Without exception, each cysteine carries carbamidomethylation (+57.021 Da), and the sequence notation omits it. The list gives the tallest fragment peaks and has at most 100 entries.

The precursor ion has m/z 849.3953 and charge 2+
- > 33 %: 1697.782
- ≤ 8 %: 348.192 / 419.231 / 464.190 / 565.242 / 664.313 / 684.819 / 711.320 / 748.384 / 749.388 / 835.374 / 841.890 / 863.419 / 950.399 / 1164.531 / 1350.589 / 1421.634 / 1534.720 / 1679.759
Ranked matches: {"YLAADK[hydroxyisobutyryl]DGNVTCER": 0.90}
Modified residues: hydroxyisobutyrylation on K6
Calculated mass: 1696.7726 Da
Mass error: +2.0 ppm
Matched intensity: 95%
Cleavages seen: 10 of 13
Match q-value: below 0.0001
Organism: Mus musculus
Neutral mass: 1696.776 Da
Residues the ladder does not order: G8-N9, C12-R14
Matched peaks: 348.192 -> b(3), 419.231 -> b(4), 464.190 -> y(3), 565.242 -> y(4), 664.313 -> y(5), 711.320 -> y(12)(2+), 748.384 -> b(6), 835.374 -> y(7), 863.419 -> b(7), 950.399 -> y(8), 1164.531 -> y(9), 1350.589 -> y(11), 1421.634 -> y(12), 1534.720 -> y(13), 1697.782 -> precursor

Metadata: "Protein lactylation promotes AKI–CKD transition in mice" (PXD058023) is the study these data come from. The sample was taken from Mus musculus. Experimental condition: material: kidney. The digest was prepared with trypsin. Mass spectrometer used: timsTOF Pro. Processing: isotope clusters collapsed and converted to charge 1; other peaks left as measured.